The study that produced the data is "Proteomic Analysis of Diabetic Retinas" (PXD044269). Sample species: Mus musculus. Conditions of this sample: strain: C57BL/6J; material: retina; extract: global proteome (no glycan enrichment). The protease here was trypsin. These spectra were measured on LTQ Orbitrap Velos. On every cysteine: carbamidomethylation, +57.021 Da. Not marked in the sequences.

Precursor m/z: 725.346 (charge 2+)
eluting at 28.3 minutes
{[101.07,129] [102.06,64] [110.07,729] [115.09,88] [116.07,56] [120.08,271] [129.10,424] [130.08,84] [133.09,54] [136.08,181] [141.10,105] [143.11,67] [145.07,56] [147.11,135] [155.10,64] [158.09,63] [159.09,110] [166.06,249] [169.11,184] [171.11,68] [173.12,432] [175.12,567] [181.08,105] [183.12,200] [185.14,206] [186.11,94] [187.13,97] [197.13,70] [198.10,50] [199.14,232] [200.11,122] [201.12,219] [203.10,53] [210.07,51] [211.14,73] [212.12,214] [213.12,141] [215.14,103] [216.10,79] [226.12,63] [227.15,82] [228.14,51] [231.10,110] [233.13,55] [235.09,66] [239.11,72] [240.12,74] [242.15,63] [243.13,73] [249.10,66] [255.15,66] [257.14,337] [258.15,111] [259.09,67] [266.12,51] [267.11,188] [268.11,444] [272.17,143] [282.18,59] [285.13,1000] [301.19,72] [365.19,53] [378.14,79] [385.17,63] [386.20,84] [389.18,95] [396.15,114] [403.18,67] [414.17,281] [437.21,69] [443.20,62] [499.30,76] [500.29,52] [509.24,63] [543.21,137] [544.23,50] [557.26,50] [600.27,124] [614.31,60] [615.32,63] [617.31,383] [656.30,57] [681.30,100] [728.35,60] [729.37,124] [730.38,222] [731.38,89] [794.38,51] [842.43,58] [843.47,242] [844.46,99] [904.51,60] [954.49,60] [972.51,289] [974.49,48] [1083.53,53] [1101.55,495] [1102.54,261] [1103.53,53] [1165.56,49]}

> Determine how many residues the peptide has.
11 amino acid residues.

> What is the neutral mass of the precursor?
The m/z less the proton mass (1.00728), all multiplied by 2, is 1448.677 Da.

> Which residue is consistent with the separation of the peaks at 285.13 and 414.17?
Between the peaks lies a gap of 129.04, matching glutamate (E), for which the residue mass is 129.04.

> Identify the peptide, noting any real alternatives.
FHEEILPM[Oxidation]FDR
Match confidence: high
Alternatives: none found

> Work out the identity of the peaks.
175.12 → y1
437.21 → y3
681.30 → y5
794.38 → y6
1165.56 → y9
285.13 → b2
414.17 → b3
543.21 → b4
656.30 → b5
158.09 → y1-17
730.38 → y6-64
389.18 → y6-17^2
972.51 → y8-64
1101.55 → y9-64
257.14 → a2
102.06 → imm. E
110.07 → imm. H
120.08 → imm. F